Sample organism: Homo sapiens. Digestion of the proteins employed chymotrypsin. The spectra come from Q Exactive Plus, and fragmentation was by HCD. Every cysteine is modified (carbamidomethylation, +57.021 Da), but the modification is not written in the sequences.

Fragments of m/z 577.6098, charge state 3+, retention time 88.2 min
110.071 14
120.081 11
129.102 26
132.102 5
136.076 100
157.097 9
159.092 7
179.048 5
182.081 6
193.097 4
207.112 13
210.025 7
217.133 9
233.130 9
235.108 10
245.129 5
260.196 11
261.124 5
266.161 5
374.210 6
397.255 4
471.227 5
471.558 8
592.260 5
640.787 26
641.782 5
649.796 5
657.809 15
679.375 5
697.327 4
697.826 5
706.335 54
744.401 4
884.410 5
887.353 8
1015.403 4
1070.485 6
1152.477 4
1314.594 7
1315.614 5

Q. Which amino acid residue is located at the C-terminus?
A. Leucine or isoleucine, L/I.

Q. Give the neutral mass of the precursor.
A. 1729.808 Da, from (m/z − 1.00728) × 3.

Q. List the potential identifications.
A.
#1 VGYPPFWDEDQHKL 99%

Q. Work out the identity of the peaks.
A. 110.071 (immonium H), 120.081 (immonium F), 129.102 (a2), 132.102 (y1), 136.076 (immonium Y), 157.097 (b2), 159.092 (immonium W), 217.133 (PF-CO internal), 233.130 (YP-CO internal), 245.129 (PF internal), 260.196 (y2), 261.124 (YP internal), 266.161 (HK internal), 397.255 (y3), 471.227 (y11+++), 471.558 (y11+++ 13C), 657.809 (y10++), 697.327 (y11-H2O++), 697.826 (y11-NH3++), 706.335 (y11++), 884.410 (y7), 1070.485 (y8)